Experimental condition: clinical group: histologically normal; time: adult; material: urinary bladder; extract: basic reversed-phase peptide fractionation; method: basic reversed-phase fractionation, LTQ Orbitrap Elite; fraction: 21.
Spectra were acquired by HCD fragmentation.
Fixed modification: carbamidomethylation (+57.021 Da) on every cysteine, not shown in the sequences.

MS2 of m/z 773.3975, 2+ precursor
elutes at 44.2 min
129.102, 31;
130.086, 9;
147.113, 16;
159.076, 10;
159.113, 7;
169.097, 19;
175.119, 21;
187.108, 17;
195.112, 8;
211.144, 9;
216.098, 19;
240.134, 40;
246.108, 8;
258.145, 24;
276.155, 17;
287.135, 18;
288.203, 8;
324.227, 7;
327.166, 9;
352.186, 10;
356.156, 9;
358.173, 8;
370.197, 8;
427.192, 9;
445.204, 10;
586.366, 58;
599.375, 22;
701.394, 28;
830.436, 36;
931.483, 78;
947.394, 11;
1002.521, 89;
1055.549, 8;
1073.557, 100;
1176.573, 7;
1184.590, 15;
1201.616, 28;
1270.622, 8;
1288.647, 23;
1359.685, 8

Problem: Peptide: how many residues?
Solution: A total of 15 residues.

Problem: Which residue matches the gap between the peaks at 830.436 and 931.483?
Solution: Between the peaks lies a gap of 101.047, matching threonine (T), for which the residue mass is 101.048.

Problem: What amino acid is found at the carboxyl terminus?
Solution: Arginine (R)

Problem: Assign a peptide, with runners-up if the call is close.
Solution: VSASQAATEDGQLLR
Match probability: 99%

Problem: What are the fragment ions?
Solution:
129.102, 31 ?;
130.086, 9 ?;
147.113, 16 ?;
159.076, 10 int. SA;
159.113, 7 a2;
169.097, 19 b2-H2O;
175.119, 21 y1;
187.108, 17 b2;
195.112, 8 ?;
211.144, 9 ?;
216.098, 19 int. SQ;
240.134, 40 b3-H2O;
246.108, 8 int. SAS;
258.145, 24 b3;
276.155, 17 ?;
287.135, 18 int. ASQ;
288.203, 8 y2;
324.227, 7 ?;
327.166, 9 b4-H2O;
352.186, 10 ?;
356.156, 9 ?;
358.173, 8 int. ASQA;
370.197, 8 ?;
427.192, 9 ?;
445.204, 10 ?;
586.366, 58 y5;
599.375, 22 ?;
701.394, 28 y6;
830.436, 36 y7;
931.483, 78 y8;
947.394, 11 ?;
1002.521, 89 y9;
1055.549, 8 y10-H2O;
1073.557, 100 y10;
1176.573, 7 ?;
1184.590, 15 y11-NH3;
1201.616, 28 y11;
1270.622, 8 ?;
1288.647, 23 y12;
1359.685, 8 y13

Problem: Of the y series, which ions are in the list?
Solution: y1, y2, y5, y6, y7, y8, y9, y10, y11, y12 and y13.

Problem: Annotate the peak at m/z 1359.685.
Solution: m/z 1359.685: y13, the last 13 residues (ASQAATEDGQLLR), charge 1+.